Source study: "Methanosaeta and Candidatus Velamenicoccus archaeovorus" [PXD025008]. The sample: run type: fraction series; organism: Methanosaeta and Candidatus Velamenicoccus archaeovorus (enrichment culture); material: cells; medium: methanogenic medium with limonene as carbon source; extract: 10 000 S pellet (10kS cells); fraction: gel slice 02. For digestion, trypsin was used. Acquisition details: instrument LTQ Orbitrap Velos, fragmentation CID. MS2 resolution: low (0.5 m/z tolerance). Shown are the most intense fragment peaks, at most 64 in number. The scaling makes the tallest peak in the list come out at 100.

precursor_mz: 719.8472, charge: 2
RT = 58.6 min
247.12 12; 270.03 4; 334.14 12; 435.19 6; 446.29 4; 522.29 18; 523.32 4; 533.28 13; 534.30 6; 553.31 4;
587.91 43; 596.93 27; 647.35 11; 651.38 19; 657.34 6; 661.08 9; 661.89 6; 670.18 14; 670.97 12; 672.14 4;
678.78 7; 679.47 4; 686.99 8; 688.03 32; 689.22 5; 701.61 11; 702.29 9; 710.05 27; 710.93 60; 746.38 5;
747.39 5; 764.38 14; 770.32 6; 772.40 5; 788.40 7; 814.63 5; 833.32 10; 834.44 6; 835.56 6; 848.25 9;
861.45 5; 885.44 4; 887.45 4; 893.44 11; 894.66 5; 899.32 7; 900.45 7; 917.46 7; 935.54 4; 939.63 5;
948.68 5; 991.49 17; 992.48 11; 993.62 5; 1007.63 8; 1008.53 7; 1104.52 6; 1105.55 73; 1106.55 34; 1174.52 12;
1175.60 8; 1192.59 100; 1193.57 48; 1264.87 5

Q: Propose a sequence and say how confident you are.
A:
  VM[+15.9949]SPDELESFLR | 99%

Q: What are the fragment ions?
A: b2 (247.12), b3 (334.14), y3 (435.19), y4 (522.29), y4+i (523.32), y9(2+) (553.31), y10-H2O(2+) (587.91), y10(2+) (596.93), y5 (651.38), b6-H2O (657.34), y11(2+) (670.18), precursor-H2O(2+) (710.93), y6-H2O (746.38), y6-NH3 (747.39), y6 (764.38), b7-H2O (770.32), b7 (788.40), y7 (893.44), b8-H2O (899.32), b8 (917.46), y8-NH3 (991.49), y8-NH3+i (992.48), y9 (1105.55), y9+i (1106.55), y10-H2O (1174.52), y10 (1192.59), y10+i (1193.57)